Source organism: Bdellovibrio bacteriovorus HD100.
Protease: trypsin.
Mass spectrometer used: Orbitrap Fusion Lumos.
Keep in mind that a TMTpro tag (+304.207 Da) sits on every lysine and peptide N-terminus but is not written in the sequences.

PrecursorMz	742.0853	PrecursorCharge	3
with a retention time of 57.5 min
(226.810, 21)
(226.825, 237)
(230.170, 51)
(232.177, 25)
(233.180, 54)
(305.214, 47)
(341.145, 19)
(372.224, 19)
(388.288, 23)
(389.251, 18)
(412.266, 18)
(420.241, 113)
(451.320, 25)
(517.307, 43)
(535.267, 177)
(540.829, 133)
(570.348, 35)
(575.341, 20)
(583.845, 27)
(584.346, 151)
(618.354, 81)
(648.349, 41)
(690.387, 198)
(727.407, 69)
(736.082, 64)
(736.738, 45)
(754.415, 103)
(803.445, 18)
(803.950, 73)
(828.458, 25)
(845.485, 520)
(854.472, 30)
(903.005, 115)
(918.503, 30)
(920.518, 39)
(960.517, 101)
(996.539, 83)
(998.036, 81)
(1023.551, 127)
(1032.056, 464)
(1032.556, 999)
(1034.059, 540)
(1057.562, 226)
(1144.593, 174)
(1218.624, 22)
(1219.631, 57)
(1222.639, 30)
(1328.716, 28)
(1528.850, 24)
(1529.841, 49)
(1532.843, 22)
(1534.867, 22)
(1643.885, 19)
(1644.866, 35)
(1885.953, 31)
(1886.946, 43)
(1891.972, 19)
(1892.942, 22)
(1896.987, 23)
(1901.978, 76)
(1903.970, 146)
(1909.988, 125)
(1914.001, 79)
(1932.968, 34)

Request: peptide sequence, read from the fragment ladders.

Precursor at m/z 742.0853 and 3+, hence neutral mass 2223.234 Da.

y series, reading in from the C-terminus, initial value water plus a proton (19.018):
y? 389.251: +370.233 = an unresolved gap
y? 517.307: +128.056 = Q
y? 618.354: +101.047 = T
y? 845.485: +227.131 = possibly A + R, or L/I + N, or Q + V
y? 960.517: +115.032 = D
y? 1057.562: +97.045 = P
y? 1144.593: +87.031 = S
Last y ion to MH+: 1079.65 = an unresolved gap

The b series goes from the N-terminus, and its starting value is a proton (1.007):
b1 420.241: +419.234 = D with the terminal +304.21
b2 535.267: +115.026 = D
b3 648.349: +113.082 = L/I

The complement of y 1144.593 lies 432.31 from b 648.349: K(+304.21)

Result: DDLKSPD{227.131}TQ{370.233}, incomplete where a mass is shown. Leu and Ile weigh the same, so both are written L.

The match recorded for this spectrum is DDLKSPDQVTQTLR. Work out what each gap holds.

227.131: QV, 227.127 by calculation
370.233: TLR, 370.233 by calculation
Whole peptide: calculated 2223.236 Da, measured 2223.234.

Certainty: 0.99
Assignments:
tag ion 305.214
internal PDQ 341.145
y3-NH3 372.224
y3 389.251
b1 420.241
y4 517.307
b2 535.267
b4 2+ 540.829
b5-H2O 2+ 575.341
b5 2+ 584.346
y5 618.354
b3 648.349
b7 2+ 690.387
prec-H2O 3+ 736.082
b8 2+ 754.415
b9 2+ 803.950
y7-NH3 828.458
y7 845.485
b10 2+ 854.472
y13 2+ 903.005
b11 2+ 918.503
y8 960.517
y9 1057.562
y10 1144.593